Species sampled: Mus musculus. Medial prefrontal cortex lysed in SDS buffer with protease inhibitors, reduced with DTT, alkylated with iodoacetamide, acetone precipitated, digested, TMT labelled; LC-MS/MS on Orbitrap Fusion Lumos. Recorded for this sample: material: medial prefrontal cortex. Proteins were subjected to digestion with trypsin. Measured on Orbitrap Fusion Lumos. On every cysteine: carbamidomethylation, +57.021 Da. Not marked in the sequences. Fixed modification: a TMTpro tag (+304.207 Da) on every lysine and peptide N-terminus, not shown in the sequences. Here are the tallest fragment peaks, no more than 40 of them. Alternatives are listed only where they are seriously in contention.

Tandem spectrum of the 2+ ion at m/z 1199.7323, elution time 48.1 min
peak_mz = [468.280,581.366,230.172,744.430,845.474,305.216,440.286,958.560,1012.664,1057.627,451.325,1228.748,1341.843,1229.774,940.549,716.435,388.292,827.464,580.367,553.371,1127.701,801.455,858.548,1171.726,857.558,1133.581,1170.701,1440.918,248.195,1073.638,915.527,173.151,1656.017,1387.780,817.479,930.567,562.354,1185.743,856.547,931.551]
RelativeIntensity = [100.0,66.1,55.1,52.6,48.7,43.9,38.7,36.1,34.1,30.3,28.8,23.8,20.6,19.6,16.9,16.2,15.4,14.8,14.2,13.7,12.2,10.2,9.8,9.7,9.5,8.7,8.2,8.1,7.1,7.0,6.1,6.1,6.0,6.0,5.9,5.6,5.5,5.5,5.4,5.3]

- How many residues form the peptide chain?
  12 residues.

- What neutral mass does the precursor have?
  Subtract 1.00728 from the m/z and multiply the result by 2: 2397.450 Da.

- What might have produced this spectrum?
  YLYTLVITDKEK
P(correct): 0.99
Competing matches: none

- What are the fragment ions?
  y1 at 451.33, y2 at 580.37, y3 at 1012.66, y4 at 1127.70, y5 at 1228.75, y6 at 1341.84, y7 at 1440.92, b1 at 468.28, b2 at 581.37, b3 at 744.43, b4 at 845.47, b5 at 958.56, b6 at 1057.63, b7 at 1170.70, y2-H2O at 562.35, b4-H2O at 827.46, b5-H2O at 940.55, a1 at 440.29, a2 at 553.37, a3 at 716.44, a4 at 817.48, a5 at 930.57, tag ion at 305.22

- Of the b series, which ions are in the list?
  b1, b2, b3, b4, b5, b6 and b7.

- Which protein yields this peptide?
  Large ribosomal subunit protein eL38 (Rpl38, Q9JJI8), residues 41 to 52.